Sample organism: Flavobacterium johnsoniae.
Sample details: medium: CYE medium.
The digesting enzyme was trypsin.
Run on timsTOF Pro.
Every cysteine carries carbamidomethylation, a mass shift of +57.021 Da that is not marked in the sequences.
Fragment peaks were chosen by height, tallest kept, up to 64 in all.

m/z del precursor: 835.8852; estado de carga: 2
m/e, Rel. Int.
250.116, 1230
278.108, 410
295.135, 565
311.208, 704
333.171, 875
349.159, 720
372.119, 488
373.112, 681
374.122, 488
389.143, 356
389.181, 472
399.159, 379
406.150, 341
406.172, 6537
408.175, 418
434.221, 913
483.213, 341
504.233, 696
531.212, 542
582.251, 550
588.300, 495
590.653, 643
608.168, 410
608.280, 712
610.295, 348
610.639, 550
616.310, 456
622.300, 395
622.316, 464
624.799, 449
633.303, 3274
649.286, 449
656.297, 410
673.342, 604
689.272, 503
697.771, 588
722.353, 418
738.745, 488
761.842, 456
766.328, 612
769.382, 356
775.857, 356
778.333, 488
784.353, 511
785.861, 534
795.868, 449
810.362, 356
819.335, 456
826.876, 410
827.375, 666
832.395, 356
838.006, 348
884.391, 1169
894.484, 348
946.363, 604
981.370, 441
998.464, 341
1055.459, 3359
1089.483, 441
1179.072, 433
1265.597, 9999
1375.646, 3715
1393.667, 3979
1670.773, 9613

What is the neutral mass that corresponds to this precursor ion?
Mass (neutral) 1669.756 Da, computed as (m/z − 1.00728) × 2.

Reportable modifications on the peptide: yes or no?
No, none to report.

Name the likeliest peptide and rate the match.
NYQPIGNDFTSTEGK (prob. 99%)

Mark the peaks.
mz,ion
250.116,a2
278.108,b2
333.171,y3
389.143,b3-NH3
389.181,YQP internal
406.172,b3
434.221,y4
504.233,y5-NH3
616.310,b5
622.300,y6
624.799,y12-NH3++
633.303,y12++
656.297,b6-NH3
673.342,b6
769.382,y7
826.876,precursor-H2O++
827.375,precursor-NH3++
884.391,y8
1055.459,y10
1265.597,y12
1375.646,y13-H2O
1393.667,y13

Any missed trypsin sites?
No.

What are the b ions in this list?
b2, b3, b5 and b6.